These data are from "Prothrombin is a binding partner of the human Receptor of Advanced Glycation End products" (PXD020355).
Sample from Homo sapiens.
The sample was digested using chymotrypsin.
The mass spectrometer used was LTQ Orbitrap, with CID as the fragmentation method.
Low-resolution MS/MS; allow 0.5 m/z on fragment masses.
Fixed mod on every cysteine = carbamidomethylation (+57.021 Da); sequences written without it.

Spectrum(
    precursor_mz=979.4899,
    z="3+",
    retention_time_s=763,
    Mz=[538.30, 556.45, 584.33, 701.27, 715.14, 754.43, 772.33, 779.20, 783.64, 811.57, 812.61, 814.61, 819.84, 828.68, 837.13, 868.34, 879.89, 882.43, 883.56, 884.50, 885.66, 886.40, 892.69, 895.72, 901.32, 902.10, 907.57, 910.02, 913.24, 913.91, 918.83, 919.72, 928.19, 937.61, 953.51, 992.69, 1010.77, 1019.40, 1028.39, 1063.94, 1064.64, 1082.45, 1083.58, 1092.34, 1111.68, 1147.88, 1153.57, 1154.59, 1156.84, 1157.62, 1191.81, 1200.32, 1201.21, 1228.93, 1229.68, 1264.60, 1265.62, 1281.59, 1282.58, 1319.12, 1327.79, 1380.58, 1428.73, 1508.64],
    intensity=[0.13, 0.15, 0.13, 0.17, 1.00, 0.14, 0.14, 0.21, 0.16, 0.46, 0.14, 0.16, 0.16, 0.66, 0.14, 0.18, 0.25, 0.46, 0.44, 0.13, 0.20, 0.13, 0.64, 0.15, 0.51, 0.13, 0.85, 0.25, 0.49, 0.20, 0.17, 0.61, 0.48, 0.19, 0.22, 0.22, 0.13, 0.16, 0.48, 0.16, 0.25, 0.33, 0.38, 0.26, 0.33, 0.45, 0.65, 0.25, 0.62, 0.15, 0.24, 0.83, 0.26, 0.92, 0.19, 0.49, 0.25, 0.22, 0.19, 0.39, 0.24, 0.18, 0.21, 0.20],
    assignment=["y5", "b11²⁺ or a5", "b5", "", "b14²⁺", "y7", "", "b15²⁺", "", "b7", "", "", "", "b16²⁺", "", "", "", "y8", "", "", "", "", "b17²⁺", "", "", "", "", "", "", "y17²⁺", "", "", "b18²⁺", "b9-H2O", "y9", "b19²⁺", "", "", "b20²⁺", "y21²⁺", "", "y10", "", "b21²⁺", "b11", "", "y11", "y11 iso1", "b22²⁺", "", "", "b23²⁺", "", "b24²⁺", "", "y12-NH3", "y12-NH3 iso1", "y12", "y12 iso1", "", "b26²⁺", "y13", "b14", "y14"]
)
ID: LREGKQVGSGVTTDQVQAEAKESGPTTY
How sure: secure
Modifications: none | Calculated monoisotopic mass: 2935.4523 Da | Precursor mass error: -1.5 ppm | Matched intensity: 60% | Precursor neutral mass: 2935.448 Da